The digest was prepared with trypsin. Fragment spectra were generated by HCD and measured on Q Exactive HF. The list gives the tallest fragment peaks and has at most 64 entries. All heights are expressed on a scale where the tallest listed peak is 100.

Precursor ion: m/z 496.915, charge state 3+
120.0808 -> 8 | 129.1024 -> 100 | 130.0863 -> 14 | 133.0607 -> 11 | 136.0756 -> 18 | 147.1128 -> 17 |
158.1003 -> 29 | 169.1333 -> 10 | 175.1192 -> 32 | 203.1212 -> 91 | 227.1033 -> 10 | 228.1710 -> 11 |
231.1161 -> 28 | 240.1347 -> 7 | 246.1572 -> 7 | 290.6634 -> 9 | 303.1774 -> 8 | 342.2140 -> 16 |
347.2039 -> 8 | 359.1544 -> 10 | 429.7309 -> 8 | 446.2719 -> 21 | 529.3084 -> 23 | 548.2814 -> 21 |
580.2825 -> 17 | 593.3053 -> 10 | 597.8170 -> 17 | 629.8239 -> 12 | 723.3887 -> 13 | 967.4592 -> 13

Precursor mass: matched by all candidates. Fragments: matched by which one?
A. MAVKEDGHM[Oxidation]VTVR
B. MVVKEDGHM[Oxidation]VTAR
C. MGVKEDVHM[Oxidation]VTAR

B
Matched b and y fragment ions: 1 for A, 8 for B and 5 for C.

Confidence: 99%
Peak annotations: [(175.12, "y1+"), (203.12, "a2+"), (231.12, "b2+"), (246.16, "y2+"), (347.20, "y3+"), (446.27, "y4+"), (529.31, "y5-CH4SO+"), (548.28, "y10-CH4SO++"), (580.28, "y10++"), (593.31, "y5+"), (597.82, "y11-CH4SO++"), (629.82, "y11++"), (723.39, "y7-CH4SO+"), (967.46, "y9-CH4SO+")]